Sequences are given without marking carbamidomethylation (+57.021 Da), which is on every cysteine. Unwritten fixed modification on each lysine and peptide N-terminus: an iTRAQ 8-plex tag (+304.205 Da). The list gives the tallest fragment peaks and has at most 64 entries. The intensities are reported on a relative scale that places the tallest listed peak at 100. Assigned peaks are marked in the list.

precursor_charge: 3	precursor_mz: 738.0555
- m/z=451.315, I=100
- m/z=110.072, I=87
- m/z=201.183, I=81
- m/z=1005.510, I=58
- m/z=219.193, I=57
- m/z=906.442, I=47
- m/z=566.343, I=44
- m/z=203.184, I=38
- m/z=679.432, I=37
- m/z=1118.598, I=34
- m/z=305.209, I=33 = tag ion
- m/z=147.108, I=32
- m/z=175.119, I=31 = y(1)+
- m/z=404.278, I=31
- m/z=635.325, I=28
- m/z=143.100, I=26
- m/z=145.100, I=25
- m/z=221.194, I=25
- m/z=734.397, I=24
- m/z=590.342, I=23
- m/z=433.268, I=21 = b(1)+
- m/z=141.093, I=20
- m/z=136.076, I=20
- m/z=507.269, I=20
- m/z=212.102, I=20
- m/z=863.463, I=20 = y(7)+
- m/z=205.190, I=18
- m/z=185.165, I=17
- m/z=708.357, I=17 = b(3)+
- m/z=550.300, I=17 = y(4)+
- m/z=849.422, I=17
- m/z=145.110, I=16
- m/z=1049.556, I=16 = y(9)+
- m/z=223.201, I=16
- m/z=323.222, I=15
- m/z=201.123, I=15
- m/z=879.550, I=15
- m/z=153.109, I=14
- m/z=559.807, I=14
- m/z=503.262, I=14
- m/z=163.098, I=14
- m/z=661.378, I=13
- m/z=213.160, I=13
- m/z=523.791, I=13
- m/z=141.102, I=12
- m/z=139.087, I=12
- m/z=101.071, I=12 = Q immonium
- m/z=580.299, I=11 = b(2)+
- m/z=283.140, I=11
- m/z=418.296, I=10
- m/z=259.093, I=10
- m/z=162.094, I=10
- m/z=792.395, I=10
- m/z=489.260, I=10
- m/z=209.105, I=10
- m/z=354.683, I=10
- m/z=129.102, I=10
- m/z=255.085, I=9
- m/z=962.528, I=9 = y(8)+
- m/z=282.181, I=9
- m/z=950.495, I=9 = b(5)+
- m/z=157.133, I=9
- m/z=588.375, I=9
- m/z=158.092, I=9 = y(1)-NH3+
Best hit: QM(ox)QLENVSVALEFLDR [0.90]
Chemical formula: C89[13C]7H158N25[15N]O31S
Calculated monoisotopic mass: 2211.1512 Da
Bonds covered: 9 of 15
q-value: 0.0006

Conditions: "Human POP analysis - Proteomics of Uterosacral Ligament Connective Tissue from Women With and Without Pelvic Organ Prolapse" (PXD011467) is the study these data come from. Species: Homo sapiens. Sample details: material: uterosacral ligament connective tissue. The peptides come from proteins digested with trypsin. The experiment used Q Exactive as its mass spectrometer.